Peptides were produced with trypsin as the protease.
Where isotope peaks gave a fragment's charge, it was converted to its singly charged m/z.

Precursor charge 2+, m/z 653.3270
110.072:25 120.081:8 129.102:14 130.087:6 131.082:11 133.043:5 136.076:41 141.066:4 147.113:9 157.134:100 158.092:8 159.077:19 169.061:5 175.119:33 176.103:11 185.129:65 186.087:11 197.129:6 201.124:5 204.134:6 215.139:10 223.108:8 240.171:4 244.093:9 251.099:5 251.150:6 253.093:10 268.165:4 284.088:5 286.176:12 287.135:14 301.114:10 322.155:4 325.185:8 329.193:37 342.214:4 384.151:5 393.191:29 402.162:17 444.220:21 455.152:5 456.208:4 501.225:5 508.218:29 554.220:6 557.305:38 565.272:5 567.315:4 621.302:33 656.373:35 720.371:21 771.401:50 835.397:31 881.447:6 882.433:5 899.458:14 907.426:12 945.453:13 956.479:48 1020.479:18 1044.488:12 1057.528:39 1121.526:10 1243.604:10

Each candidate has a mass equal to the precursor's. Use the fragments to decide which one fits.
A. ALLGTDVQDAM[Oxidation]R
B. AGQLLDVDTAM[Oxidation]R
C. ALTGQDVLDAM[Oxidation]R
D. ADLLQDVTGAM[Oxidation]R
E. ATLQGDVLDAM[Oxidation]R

Option C: ALTGQDVLDAM[Oxidation]R. b and y ions matched to peaks: 6 for A, 3 for B, 11 for C, 3 for D and 9 for E.

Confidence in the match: near certain
Fragment matches:
157.134 a2
158.092 y1-17
175.119 y1
185.129 b2
268.165 b3-18
286.176 b3
287.135 int(TGQ)
301.114 int(GQD)
322.155 y2
325.185 b4-18
329.193 y3-64
393.191 y3
402.162 int(TGQD)
444.220 y4-64
508.218 y4
557.305 y5-64
621.302 y5
656.373 y6-64
720.371 y6
771.401 y7-64
835.397 y7
899.458 y8-64
945.453 y8-18
956.479 y9-64
1020.479 y9
1057.528 y10-64
1121.526 y10